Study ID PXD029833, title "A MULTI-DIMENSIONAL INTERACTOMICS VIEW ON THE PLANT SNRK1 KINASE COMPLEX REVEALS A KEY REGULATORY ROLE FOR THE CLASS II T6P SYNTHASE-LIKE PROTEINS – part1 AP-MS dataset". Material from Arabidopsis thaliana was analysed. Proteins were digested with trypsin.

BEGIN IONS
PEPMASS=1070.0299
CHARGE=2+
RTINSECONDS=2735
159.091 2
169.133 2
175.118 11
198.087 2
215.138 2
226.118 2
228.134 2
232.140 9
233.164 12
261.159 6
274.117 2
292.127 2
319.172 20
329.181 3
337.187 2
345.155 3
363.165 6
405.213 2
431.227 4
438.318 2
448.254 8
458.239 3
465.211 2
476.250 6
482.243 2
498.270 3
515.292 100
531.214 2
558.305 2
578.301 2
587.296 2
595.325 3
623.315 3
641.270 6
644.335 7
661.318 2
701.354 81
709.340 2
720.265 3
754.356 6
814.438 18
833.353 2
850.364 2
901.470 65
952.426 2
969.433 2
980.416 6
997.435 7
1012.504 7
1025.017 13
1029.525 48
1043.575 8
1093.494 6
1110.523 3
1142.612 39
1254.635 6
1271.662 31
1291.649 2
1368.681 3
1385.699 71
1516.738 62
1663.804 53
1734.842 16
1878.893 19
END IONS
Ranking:
  LFGSAFMNELQSIGEPVSGR (prob. 99%)
Chemical formula: C94H147N25O30S
Calculated mass: 2138.0466 Da
Explained intensity: 91%
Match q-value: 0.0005
Measured neutral mass: 2138.045 Da
Cleavage: one end was not made by the enzyme
Order not fixed by the main ion series: L1-F2, G3-S4, P16-V17
Ion assignments:
175.12 y1
232.14 y2
319.17 y3
515.29 y5
644.34 y6
701.35 y7
814.44 y8
901.47 y9
1029.53 y10
1142.61 y11
1271.66 y12
1385.70 y13
1516.74 y14
1663.80 y15
1734.84 y16
1878.89 y18
261.16 b2
405.21 b4
476.25 b5
623.32 b6
754.36 b7
997.44 b9
1110.52 b10
498.27 y5-NH3
1012.50 y10-NH3
1254.64 y12-NH3
1368.68 y13-NH3
458.24 b5-H2O
980.42 b9-NH3
1093.49 b10-NH3
233.16 a2
448.25 a5
595.33 a6
274.12 int FGS-H2O
292.13 int FGS
329.18 int LQS
363.17 int FGSA